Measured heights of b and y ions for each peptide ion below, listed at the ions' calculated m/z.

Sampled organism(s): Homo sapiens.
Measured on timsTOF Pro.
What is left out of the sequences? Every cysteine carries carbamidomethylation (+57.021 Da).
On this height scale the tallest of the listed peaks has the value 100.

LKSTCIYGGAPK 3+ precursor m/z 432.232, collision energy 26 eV
> 244.1656[31] "y2"
> 315.2027[70] "y3"
> 329.2183[37] "b3"
> 372.2242[52] "y4"
> 429.2456[37] "y5"
> 430.2660[42] "b4"
> 433.7257[100] "b7^2"
> 590.2966[49] "b5"
> 591.3028[55] "y11^2"
> 592.3090[45] "y6"
> 703.3807[60] "b6"

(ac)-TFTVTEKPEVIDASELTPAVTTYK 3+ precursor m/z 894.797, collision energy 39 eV
> 310.1761[41] "y2"
> 390.2185[88] "y7^2"
> 411.2238[14] "y3"
> 440.7424[78] "y8^2"
> 512.2715[14] "y4"
> 538.2689[44] "b9^2"
> 587.8032[57] "b10^2"
> 611.3399[46] "y5"
> 644.3452[54] "b11^2"
> 682.3770[32] "y6"
> 698.3538[58] "y13^2"
> 737.3772[32] "b13^2"
> 779.4298[100] "y7"
> 780.8932[48] "b14^2"
> 804.4300[45] "y15^2"
> 849.4352[49] "b7"
> 880.4775[37] "y8"
> 993.5615[24] "y9"
> 1075.5306[26] "b9"
> 1122.6041[52] "y10"
> 1174.5990[25] "b10"
> 1209.6361[26] "y11"
> 1280.6732[15] "y12"
> 1395.7002[26] "y13"

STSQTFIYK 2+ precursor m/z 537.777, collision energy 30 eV
> 276.1190[41] "b3"
> 310.1761[41] "y2"
> 404.1776[32] "b4"
> 423.2602[43] "y3"
> 570.3286[100] "y4"
> 652.2937[34] "b6"
> 671.3763[46] "y5"
> 799.4349[38] "y6"
> 886.4669[32] "y7"
> 987.5146[12] "y8"

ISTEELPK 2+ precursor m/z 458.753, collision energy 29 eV
> 244.1656[20] "y2"
> 357.2496[44] "y3"
> 431.2137[31] "b4"
> 486.2922[43] "y4"
> 560.2562[37] "b5"
> 615.3348[50] "y5"
> 716.3825[62] "y6"
> 803.4146[100] "y7"

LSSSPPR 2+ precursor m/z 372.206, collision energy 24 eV
> 272.1717[44] "y2"
> 369.2245[37] "y3"
> 456.2565[40] "y4"
> 543.2885[62] "y5"
> 630.3206[100] "y6"

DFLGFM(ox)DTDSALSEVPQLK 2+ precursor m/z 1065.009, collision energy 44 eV
> 485.3082[86] "y4"
> 580.2766[81] "b5"
> 713.4192[100] "y6"
> 727.3120[69] "b6"
> 800.4512[64] "y7"
> 1071.6045[88] "y10"

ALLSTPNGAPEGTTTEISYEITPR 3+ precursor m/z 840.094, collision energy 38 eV
> 272.1717[12] "y2"
> 298.2125[17] "b3"
> 373.2194[34] "y3"
> 385.2445[4] "b4"
> 389.7083[8] "y6^2"
> 433.2243[9] "y7^2"
> 486.2922[30] "b5"
> 486.3035[34] "y4"
> 489.7664[2] "y8^2"
> 554.2877[4] "y9^2"
> 583.3450[4] "b6"
> 604.8115[7] "y10^2"
> 615.3461[36] "y5"
> 655.3353[7] "y11^2"
> 697.3879[10] "b7"
> 734.3699[6] "y13^2"
> 754.4094[11] "b8"
> 778.4094[49] "y6"
> 798.8912[10] "y14^2"
> 825.4465[26] "b9"
> 847.4176[21] "y15^2"
> 865.4414[100] "y7"
> 882.9362[6] "y16^2"
> 911.4469[5] "y17^2"
> 922.4993[4] "b10"
> 978.5255[26] "y8"
> 1016.9948[14] "y19^2"
> 1051.5419[8] "b11"
> 1067.5186[6] "y20^2"
> 1107.5681[15] "y9"
> 1108.5634[11] "b12"
> 1208.6157[8] "y10"
> 1209.6110[5] "b13"
> 1309.6635[5] "y11"
> 1310.6587[5] "b14"
> 1411.7063[4] "b15"
> 1467.7325[4] "y13"
> 1540.7489[6] "b16"
> 1653.8330[3] "b17"

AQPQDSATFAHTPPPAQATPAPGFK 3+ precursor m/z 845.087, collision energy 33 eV
> 448.2554[95] "y4"
> 542.7929[100] "y11^2"
> 616.3453[39] "y6"
> 639.8457[38] "y13^2"
> 799.3581[73] "b8"
> 918.4756[70] "y18^2"
> 1055.0237[8] "y21^2"
> 1084.5786[74] "y11"
> 1167.5793[52] "y23^2"
> 1278.6841[52] "y13"

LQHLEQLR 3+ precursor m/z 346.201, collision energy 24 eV
> 288.2030[48] "y2"
> 379.2088[45] "b3"
> 398.2272[37] "y6^2"
> 416.2616[55] "y3"
> 545.3042[48] "y4"
> 621.3355[41] "b5"
> 658.3882[100] "y5"
> 795.4471[46] "y6"

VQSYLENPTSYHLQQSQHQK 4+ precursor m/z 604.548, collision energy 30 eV
> 228.1343[64] "b2"
> 412.2303[18] "y3"
> 540.2889[59] "y4"
> 567.2941[100] "y9^2"
> 591.3137[53] "b5"
> 627.3209[47] "y5"
> 648.8258[72] "y10^2"
> 720.3563[37] "b6"
> 742.8657[61] "y12^2"
> 755.3795[70] "y6"
> 791.3920[48] "y13^2"
> 834.3992[32] "b7"
> 848.4135[52] "y14^2"
> 883.4380[70] "y7"
> 969.4769[51] "y16^2"
> 996.5221[60] "y8"

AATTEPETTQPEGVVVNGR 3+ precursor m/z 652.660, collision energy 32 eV
> 445.2518[73] "y4"
> 463.7563[100] "y9^2"
> 700.4100[98] "y7"
> 829.4526[49] "y8"
> 926.5054[72] "y9"
> 1030.4688[53] "b10"

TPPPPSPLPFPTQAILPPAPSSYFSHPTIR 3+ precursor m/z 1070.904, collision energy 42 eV
> 577.2980[54] "b6"
> 710.3944[75] "y6"
> 778.8964[77] "y14^2"
> 787.4349[49] "b8"
> 1031.5560[24] "b10"
> 1317.7075[100] "y24^2"
> 1362.6801[51] "y12"
> 1428.7522[53] "b14"
> 1556.7856[46] "y14"

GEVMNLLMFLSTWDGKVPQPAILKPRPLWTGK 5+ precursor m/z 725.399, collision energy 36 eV
> 286.1397[50] "b3"
> 305.1819[100] "y3"
> 417.1802[80] "b4"
> 477.7796[74] "y8^2"
> 491.2613[80] "y4"
> 531.2231[39] "b5"
> 598.3691[77] "y10^2"
> 644.3073[45] "b6"
> 654.9112[38] "y11^2"
> 690.4297[52] "y12^2"
> 701.3981[44] "y6"
> 738.9561[74] "y13^2"
> 757.3913[52] "b7"
> 851.5118[79] "y15^2"
> 888.4318[30] "b8"
> 901.0460[39] "y16^2"
> 911.9470[85] "b16^2"
> 954.5519[94] "y8"
> 993.6042[52] "y18^2"
> 1035.5002[35] "b9"
> 1051.1177[31] "y19^2"
> 1082.6470[26] "y9"
> 1194.6812[33] "y21^2"
> 1195.7310[22] "y10"
> 1294.7393[45] "y23^2"

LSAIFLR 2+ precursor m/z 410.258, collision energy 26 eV
> 272.1605[28] "b3"
> 288.2030[23] "y2"
> 435.2714[21] "y3"
> 548.3555[45] "y4"
> 619.3926[65] "y5"
> 706.4246[100] "y6"